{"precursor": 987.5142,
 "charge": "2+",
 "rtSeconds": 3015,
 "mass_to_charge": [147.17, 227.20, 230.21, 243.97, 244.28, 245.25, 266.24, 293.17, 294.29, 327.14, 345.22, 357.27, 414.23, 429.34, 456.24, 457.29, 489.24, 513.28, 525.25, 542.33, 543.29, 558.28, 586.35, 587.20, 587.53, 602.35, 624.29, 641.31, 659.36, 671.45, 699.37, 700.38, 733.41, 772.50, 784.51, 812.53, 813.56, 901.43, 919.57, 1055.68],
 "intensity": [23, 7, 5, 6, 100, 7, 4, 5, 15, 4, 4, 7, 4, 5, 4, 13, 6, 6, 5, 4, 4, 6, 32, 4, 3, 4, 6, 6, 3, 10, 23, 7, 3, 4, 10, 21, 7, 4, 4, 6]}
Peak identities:
mz,ion
147.17,y1
357.27,y3
1055.68,y9
345.22,b3
659.36,b6
772.50,b7
919.57,b8
327.14,b3-H2O
456.24,b4-NH3
542.33,b5-H2O
641.31,b6-H2O
901.43,b8-H2O
244.28,y2 or b2
Sequence: QDTQSVIFPPVYEILPQ
Reliability: secure, 99%
Chemical formula: C92H140N20O28
Intensity explained: 43%
Observed mass: 1973.014 Da
Peptide ends: one end was not made by the enzyme
Order not fixed by the main ion series: Q1-T3, Q4-V6, P9-I14, L15-P16

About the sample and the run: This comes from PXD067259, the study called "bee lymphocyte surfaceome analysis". Sample: Apis mellifera. Conditions of this sample: material: hemocytes; extract: cell-surface tryptic shaving peptides. The protease here was trypsin. Acquired on Orbitrap Exploris 240 with HCD. Fragments were measured at unit resolution, so match them within 0.5 m/z.